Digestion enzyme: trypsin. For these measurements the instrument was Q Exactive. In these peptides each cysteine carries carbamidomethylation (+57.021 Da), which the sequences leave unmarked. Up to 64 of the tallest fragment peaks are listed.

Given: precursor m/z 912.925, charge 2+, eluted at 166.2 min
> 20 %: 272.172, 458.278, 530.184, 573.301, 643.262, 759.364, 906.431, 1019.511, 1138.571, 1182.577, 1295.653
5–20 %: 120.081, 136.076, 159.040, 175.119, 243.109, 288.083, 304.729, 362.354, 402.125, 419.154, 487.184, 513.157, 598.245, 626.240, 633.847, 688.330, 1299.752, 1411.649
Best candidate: (carb)-DENQLYIFADDSVPR
Confidence: 0.80
Could also be: none of these - 0.20
Marked peaks: y1 175.119; y2 272.172; y4 458.278; y5 573.301; y6 688.330; y7 759.364; y8 906.431; y9 1019.511; y10 1182.577; y11 1295.653; b1 159.040; b2 288.083; b3 402.125; b4 530.184; b5 643.262; b4-NH3 513.157; b5-NH3 626.240; int(NQ) 243.109; imm(F) 120.081; imm(Y) 136.076